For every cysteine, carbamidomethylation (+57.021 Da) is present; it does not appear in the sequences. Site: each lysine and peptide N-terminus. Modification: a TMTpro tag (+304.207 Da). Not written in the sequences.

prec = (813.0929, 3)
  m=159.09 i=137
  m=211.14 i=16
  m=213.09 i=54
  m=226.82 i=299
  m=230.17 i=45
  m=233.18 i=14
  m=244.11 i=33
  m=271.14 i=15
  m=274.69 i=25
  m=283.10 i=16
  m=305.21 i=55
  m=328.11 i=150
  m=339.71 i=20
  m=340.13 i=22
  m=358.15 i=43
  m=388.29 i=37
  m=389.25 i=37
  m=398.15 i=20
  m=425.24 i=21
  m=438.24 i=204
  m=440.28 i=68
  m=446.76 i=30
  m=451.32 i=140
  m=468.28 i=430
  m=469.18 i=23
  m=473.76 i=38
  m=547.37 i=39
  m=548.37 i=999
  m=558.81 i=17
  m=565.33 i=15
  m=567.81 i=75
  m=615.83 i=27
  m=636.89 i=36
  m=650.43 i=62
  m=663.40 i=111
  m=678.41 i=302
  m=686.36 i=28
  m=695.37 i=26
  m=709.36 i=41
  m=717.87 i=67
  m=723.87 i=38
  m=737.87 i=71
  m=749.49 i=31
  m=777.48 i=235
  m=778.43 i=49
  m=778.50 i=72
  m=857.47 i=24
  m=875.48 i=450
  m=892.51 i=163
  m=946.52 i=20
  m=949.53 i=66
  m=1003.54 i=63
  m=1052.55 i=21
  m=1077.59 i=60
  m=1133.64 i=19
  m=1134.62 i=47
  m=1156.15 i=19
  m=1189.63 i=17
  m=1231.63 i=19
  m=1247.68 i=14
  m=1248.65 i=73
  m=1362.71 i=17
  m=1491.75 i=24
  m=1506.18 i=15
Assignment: YPLVDGQGNWGAPDDPK
Confidence: 99%
Mods: only the fixed ones; Calculated monoisotopic mass: 2436.2571 Da; Error: -0.1 ppm; Bond coverage: 16 of 16; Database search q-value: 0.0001
Ion assignments: immonium W = 159.09, internal PL = 211.14, internal PD = 213.09, internal WG = 244.11, y2^2 = 274.69, tag ion = 305.21, internal PDD = 328.11, internal GNW = 358.15, internal PLVD = 425.24, y5^2 = 438.24, a1 = 440.28, y1 = 451.32, b1 = 468.28, y6^2 = 473.76, y2 = 548.37, b2 = 565.33, y3 = 663.40, b3 = 678.41, a4 = 749.49, b4 = 777.48, y4 = 778.43, y5-H2O = 857.47, y5 = 875.48, b5 = 892.51, y6 = 946.52, b6 = 949.53, y7 = 1003.54, b7 = 1077.59, b8 = 1134.62, b9-NH3 = 1231.63, b9 = 1248.65, b11 = 1491.75

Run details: Protease: trypsin. MS instrument: Orbitrap Fusion Lumos.